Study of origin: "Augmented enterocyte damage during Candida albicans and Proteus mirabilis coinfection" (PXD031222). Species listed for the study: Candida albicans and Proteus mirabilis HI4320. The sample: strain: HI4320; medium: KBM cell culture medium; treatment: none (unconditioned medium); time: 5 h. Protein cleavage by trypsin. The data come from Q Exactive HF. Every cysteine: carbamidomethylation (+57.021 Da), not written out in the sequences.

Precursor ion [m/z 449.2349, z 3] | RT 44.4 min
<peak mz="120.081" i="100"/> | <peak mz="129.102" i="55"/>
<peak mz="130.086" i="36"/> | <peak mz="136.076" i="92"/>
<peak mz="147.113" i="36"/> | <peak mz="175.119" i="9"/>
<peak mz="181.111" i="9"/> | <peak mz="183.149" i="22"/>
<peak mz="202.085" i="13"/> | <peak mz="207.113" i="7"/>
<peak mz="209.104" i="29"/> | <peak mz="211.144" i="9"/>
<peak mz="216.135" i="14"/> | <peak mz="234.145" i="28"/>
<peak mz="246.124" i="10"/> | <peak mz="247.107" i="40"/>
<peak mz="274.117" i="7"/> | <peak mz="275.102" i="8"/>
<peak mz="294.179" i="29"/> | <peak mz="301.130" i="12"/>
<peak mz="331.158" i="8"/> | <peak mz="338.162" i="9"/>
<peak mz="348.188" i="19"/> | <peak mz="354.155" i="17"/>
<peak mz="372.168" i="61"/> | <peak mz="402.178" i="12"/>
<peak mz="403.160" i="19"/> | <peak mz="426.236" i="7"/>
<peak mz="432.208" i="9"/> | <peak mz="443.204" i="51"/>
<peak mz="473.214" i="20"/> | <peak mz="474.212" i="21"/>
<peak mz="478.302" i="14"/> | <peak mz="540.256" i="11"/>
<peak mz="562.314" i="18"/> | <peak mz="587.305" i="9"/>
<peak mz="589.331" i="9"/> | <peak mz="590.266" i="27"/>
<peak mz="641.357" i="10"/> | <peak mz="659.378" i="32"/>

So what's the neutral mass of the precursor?
The m/z less the proton mass (1.00728), all multiplied by 3, is 1344.683 Da.

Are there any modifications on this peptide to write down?
No, none to report.

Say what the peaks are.
immonium F (120.081), y_1-18 (129.102), y_1-17 (130.086), immonium Y (136.076), y_1 (147.113), PL-28 internal (183.149), a_2 (207.113), HA internal (209.104), PL internal (211.144), y_2-18 (216.135), y_2 (234.145), YH internal (301.130), y_3-17 (331.158), y_3 (348.188), b_3-18 (354.155), b_3 (372.168), PLTN internal (426.236), y_4-17 (432.208), b_4 (443.204), y_5 (562.314), b_5 (590.266), y_6-18 (641.357), y_6 (659.378)

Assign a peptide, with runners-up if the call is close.
AYHAFPPLTNSK
Assignment confidence: 99%

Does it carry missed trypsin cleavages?
No, none.

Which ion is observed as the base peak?
The peak at m/z 120.081 belongs to immonium F, i.e. the immonium ion of phenylalanine.

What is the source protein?
DNA polymerase I (polA, B4EZ66, Proteus mirabilis), residues 21 to 32.

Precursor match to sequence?
The m/z calculates to 449.2348, so the error is +0.2 ppm.